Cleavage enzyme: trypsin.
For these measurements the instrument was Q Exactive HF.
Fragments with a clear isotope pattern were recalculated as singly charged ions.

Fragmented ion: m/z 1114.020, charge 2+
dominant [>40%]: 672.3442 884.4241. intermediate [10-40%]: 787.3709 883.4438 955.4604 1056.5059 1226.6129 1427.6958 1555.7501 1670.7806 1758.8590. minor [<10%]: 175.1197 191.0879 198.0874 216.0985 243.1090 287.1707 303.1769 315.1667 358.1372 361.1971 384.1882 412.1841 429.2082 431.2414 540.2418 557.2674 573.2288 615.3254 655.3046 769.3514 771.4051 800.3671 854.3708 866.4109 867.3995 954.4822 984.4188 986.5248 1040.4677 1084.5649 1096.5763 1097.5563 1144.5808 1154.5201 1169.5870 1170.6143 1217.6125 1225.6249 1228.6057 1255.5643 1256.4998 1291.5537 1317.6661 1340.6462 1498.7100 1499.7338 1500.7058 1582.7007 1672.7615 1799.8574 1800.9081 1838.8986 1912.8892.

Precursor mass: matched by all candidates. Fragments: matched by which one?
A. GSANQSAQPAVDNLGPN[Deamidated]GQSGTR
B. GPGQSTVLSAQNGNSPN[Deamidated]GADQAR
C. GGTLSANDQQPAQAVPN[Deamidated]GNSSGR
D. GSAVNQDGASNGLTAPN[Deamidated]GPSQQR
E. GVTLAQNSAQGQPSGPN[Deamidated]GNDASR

D
b and y ions matched: 2 for A, 1 for B, 2 for C, 22 for D and 2 for E.

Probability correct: 0.99
Fragment annotation:
mz,ion
175.1197,y_1
303.1769,y_2
431.2414,y_3
615.3254,y_5
672.3442,y_6
787.3709,y_7
884.4241,y_8
955.4604,y_9
1056.5059,y_10
1169.5870,y_11
1226.6129,y_12
1340.6462,y_13
1427.6958,y_14
1498.7100,y_15
1555.7501,y_16
1670.7806,y_17
1912.8892,y_19
216.0985,b_3
315.1667,b_4
429.2082,b_5
557.2674,b_6
800.3671,b_9
655.3046,y_6-NH3
769.3514,y_7-H2O
866.4109,y_8-H2O
867.3995,y_8-NH3
198.0874,b_3-H2O
412.1841,b_5-NH3
540.2418,b_6-NH3
984.4188,b_11-NH3
1154.5201,b_13-NH3
1255.5643,b_14-NH3
287.1707,a_4
243.1090,int. NQ
358.1372,int. NQD